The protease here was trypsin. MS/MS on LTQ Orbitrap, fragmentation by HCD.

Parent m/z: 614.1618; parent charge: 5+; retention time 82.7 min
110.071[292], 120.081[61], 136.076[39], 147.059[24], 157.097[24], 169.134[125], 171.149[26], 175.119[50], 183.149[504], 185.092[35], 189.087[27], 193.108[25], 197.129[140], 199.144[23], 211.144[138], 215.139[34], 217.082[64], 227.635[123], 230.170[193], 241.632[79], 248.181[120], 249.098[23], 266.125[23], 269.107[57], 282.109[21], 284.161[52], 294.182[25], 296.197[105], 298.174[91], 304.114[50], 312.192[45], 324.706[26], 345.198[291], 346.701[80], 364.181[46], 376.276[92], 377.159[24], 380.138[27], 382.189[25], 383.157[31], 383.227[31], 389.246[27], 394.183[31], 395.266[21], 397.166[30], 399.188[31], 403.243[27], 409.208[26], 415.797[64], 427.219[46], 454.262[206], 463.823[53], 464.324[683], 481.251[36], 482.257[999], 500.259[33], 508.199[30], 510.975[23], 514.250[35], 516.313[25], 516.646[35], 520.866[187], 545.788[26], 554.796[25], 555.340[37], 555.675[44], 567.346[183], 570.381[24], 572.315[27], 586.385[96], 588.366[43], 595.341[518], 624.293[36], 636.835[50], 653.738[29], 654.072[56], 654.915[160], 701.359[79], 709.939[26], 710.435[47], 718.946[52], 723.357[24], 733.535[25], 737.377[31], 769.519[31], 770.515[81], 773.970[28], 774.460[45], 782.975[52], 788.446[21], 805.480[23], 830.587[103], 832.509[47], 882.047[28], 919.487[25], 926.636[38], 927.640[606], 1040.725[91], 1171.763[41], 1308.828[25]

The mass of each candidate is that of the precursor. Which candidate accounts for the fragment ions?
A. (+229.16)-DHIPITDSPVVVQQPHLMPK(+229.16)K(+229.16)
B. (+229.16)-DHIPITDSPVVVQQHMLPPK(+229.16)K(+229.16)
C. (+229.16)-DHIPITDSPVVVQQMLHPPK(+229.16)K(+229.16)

(+229.16)-DHIPITDSPVVVQQHMLPPK(+229.16)K(+229.16), option B. Count of matched b and y ions: 22 for A, 28 for B and 24 for C.

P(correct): 99%
Fragment ions: Imm-H at 110.071, internal SP-28 at 157.097, internal PV-28 at 169.134, internal VV-28 at 171.149, internal IP-28 at 183.149, internal SP at 185.092, internal TD-28 at 189.087, internal PV at 197.129, internal VV at 199.144, internal IP at 211.144, internal IT at 215.139, internal TD at 217.082, cleaved tag at 230.170, b2^2 at 241.632, internal QH at 266.125, internal HM at 269.107, internal SPV at 284.161, internal PIT-18 at 294.182, internal PVV at 296.197, b3^2 at 298.174, internal TDS at 304.114, internal PIT at 312.192, b1 at 345.198, b4^2 at 346.701, y1 at 376.276, internal HML at 382.189, internal SPVV at 383.227, internal QQH at 394.183, internal PVVV at 395.266, internal QHM at 397.166, internal DSPV at 399.188, b5^2 at 403.243, y3^2 at 415.797, internal PITD at 427.219, a2 at 454.262, y4^2 at 464.324, b2 at 482.257, internal PITDS at 514.250, y5^2 at 520.866, b8-18^2 at 545.788, b8^2 at 554.796, y10^3 at 555.340, y10^3 isotope at 555.675, a3 at 567.346, y6^2 at 586.385, y11^3 at 588.366, b3 at 595.341, y13^3 at 653.738, y13^3 isotope at 654.072, y7^2 at 654.915, y8-17^2 at 710.435, y8^2 at 718.946, y2 at 733.535, y9-17^2 at 774.460, y9^2 at 782.975, b5 at 805.480, y3 at 830.587, y10^2 at 832.509, y11^2 at 882.047, y4 at 927.640, y5 at 1040.725, y6 at 1171.763, y7 at 1308.828